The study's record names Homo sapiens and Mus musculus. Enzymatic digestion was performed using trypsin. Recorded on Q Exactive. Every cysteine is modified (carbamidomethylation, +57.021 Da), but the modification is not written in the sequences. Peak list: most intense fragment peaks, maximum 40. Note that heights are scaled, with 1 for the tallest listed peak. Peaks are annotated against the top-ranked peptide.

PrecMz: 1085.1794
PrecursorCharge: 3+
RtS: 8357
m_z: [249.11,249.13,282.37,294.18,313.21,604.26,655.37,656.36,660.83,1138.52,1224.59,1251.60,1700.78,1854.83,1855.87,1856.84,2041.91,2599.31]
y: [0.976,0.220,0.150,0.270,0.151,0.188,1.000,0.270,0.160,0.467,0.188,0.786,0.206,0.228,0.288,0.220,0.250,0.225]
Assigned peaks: 249.11: y2 | 655.37: y6 | 1138.52: b9 | 1251.60: b10 | 1854.83: b15 | 294.18: PPV internal | 604.26: PDVYE internal
Suggested sequence: TWRSEYDSLLPDVYEWPESASSPPVITE - 0.60; or none of these - 0.40